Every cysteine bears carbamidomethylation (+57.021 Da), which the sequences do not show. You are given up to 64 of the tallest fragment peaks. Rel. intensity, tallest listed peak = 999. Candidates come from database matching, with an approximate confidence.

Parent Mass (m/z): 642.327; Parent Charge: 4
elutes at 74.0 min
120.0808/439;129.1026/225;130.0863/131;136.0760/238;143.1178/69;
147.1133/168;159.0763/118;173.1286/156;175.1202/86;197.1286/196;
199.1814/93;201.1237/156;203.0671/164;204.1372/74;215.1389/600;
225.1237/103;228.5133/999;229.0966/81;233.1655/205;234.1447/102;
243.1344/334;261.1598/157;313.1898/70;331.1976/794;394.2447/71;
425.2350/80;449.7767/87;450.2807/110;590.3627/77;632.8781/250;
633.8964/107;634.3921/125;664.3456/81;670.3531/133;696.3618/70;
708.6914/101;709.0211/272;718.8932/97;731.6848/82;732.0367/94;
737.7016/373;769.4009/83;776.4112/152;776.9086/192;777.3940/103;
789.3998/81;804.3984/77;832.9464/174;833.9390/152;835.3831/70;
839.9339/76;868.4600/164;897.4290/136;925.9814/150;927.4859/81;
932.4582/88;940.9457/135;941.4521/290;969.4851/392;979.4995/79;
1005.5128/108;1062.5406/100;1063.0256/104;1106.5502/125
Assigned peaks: {"147.1133": "y1 +K", "234.1447": "y2 +S", "331.1976": "y3 +P", "718.8932": "y12²⁺", "776.4112": "y13²⁺ +D", "832.9464": "y14²⁺ +L", "868.4600": "y15²⁺ +A", "925.9814": "y16²⁺ +D", "969.4851": "y17²⁺ +S", "670.3531": "y18³⁺ +A", "1062.5406": "y19²⁺ +N[Deamidated]", "708.6914": "y19³⁺", "737.7016": "y20³⁺ +S", "243.1344": "b2 +EL", "129.1026": "y1-H2O", "130.0863": "y1-NH3", "313.1898": "y3-H2O", "225.1237": "b2-H2O", "425.2350": "b4-H2O", "215.1389": "a2", "159.0763": "int AS", "173.1286": "int IS-CO", "201.1237": "int IS", "203.0671": "int SN[Deamidated]", "136.0760": "imm Y", "776.9086": "y13²⁺ M+1"}
Possible peptides: {"ELISN[Deamidated]ASDALDKIRYESLTDPSK": "low"}
Precursor neutral mass: 2565.279 Da

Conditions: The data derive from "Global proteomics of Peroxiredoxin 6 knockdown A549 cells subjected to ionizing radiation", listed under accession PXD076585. The specimen is from Homo sapiens. Recorded for this sample: strain: A549; material: cells. For digestion, trypsin was used. MS2 spectra: HCD, acquired on Orbitrap Exploris 480.